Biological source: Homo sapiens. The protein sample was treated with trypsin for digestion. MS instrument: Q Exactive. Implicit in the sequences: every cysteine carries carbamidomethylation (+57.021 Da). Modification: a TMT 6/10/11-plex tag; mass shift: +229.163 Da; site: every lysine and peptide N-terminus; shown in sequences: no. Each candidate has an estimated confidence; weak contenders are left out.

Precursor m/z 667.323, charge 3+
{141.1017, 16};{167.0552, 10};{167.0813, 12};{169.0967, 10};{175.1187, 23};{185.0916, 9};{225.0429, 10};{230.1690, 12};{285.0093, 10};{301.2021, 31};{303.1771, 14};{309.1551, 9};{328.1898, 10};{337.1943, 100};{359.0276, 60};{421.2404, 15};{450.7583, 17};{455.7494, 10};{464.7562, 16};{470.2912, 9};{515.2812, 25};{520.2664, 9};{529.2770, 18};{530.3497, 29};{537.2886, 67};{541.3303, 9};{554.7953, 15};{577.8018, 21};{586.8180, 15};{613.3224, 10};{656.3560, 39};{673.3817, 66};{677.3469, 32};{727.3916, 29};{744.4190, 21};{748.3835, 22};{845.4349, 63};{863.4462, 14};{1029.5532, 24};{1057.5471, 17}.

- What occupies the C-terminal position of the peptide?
  Arginine, symbol R.

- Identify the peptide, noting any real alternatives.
  RTADAPSEPAAS[Phospho]PHQR
Conf.: 0.99
Could also be: nothing close

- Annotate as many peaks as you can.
  141.1017 [int(AP-CO)], 167.0813 [int(PS-H2O)], 169.0967 [int(AP)], 175.1187 [y1], 185.0916 [int(PS)], 230.1690 [intact tag], 303.1771 [y2], 328.1898 [b4-H2O(2+)], 337.1943 [b4(2+)], 421.2404 [b6(2+)], 455.7494 [b7-H2O(2+)], 464.7562 [b7(2+)], 470.2912 [b2-NH3], 520.2664 [y4-NH3], 529.2770 [b8(2+)], 537.2886 [y4], 541.3303 [b3-NH3], 577.8018 [b9(2+)], 613.3224 [b10(2+)], 656.3560 [b4-NH3], 673.3817 [b4], 677.3469 [y6-H3PO4], 727.3916 [b5-NH3], 744.4190 [b5], 748.3835 [y7-H3PO4], 845.4349 [y8-H3PO4], 1029.5532 [a8], 1057.5471 [b8]

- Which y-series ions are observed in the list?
  y1, y2 and y4.

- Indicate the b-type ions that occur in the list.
  b4, b5, b6, b7, b8, b9 and b10.

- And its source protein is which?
  Protein FAM171A1 (FAM171A1, Q5VUB5), residues 838 to 853.

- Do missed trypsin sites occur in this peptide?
  1 missed, following R1.